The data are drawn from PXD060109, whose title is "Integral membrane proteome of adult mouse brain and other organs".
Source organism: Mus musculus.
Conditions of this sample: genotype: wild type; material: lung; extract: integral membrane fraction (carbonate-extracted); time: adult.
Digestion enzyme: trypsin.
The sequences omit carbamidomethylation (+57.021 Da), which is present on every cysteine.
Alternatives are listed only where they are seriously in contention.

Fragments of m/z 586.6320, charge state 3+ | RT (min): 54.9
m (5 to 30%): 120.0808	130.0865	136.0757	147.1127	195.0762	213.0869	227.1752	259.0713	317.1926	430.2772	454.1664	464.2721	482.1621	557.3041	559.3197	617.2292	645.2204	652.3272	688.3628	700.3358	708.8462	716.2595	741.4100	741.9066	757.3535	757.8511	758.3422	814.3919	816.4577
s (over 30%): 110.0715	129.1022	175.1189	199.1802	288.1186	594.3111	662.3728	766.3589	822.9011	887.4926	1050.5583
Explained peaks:
175.1189  y1 +R
317.1926  y3 +AA
430.2772  y4 +I
559.3197  y5 +E
688.3628  y6 +E
816.4577  y7 +K
887.4926  y8 +A
1050.5583  y9 +Y
594.3111  y10^2+ +H
708.8462  y12^2+ +ND
766.3589  y13^2+ +D
822.9011  y14^2+ +I
227.1752  b2 +LI
700.3358  y12-NH3^2+
757.3535  y13-H2O^2+
757.8511  y13-NH3^2+
814.3919  y14-NH3^2+
199.1802  a2
482.1621  int. DNDH
110.0715  imm H
136.0757  imm Y
Top candidate: LIDNDHYAKEEIAAR, probability 0.99
Theoretical neutral mass: 1756.8744 Da
Precursor error: -0.1 ppm
Matched intensity: 69%
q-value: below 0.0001
Species: Mus musculus
Observed mass: 1756.874 Da
Order taken from the database: N4-D5